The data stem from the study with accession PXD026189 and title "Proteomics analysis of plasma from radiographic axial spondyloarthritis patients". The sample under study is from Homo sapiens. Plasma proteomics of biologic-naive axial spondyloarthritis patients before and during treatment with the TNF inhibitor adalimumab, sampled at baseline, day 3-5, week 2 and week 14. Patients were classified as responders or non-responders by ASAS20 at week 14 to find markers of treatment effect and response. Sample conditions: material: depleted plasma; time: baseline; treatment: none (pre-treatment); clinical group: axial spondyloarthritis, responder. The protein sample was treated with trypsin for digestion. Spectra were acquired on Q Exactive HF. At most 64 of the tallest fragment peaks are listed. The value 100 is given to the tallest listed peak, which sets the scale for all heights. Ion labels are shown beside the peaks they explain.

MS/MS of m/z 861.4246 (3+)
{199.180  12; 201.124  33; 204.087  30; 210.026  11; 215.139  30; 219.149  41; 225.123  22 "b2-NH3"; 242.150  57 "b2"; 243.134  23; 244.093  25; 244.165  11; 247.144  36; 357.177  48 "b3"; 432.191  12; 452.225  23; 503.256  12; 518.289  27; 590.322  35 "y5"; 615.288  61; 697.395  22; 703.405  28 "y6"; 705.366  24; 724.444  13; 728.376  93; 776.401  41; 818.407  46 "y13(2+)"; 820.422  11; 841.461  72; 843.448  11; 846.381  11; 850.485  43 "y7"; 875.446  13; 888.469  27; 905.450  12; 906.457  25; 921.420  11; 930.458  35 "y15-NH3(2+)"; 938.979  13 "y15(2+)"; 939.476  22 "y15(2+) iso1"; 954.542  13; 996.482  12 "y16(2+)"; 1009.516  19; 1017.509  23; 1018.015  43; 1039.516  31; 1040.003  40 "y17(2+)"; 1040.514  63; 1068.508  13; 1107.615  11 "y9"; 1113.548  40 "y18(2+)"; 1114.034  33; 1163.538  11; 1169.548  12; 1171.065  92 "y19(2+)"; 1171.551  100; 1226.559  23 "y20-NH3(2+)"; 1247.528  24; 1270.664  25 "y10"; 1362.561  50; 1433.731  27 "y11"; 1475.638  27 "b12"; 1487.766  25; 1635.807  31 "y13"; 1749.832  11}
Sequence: LQDFSDQLSDYYEKFIAESKR 0.90
Monoisotopic mass: 2581.2336 Da | Matched intensity: 35% | Species: Homo sapiens